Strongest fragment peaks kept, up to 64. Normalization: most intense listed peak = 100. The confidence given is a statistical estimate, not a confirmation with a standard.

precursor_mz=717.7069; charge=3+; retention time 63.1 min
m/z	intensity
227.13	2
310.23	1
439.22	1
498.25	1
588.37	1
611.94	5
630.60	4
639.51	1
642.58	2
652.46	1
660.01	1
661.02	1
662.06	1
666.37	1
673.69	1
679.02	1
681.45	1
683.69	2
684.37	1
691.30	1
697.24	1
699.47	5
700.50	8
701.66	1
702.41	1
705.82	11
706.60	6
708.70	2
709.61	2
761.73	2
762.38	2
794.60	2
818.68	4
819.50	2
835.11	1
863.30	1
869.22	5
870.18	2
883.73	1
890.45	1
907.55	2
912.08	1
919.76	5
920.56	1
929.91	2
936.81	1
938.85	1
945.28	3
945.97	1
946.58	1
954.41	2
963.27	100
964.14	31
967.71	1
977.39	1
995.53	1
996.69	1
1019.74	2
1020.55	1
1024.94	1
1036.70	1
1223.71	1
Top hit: LISTTLDEEEIFQKLDEK, probability 0.99
Modified residues: none
Chemical formula: C95H155N21O35
Error: -0.3 ppm
Cleavages seen: 6 of 17
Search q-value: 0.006
Measured neutral mass: 2150.099 Da
Stretches of unproven order: D7-I11, F12-K18
Matched peaks:
mz,ion
761.73,y12^2+
818.68,y13^2+
869.22,y14^2+
907.55,y7
919.76,y15^2+
963.27,y16^2+

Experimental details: Differential ultracentrifugation (10 000 S and 100 S), protein extraction, SDS-PAGE with 10 slices per lane, in-gel trypsin digestion, C18 ZipTip cleanup, Easy-nLC II nano-HPLC with LTQ Orbitrap Velos MS/MS. The sample: run type: fraction series; organism: Methanosaeta and Candidatus Velamenicoccus archaeovorus (enrichment culture); material: cells; medium: methanogenic medium with limonene as carbon source; fraction: gel slice 01. Proteins were proteolysed with trypsin. Instrument: LTQ Orbitrap Velos, CID. The fragment scans are low resolution (about ±0.5 m/z).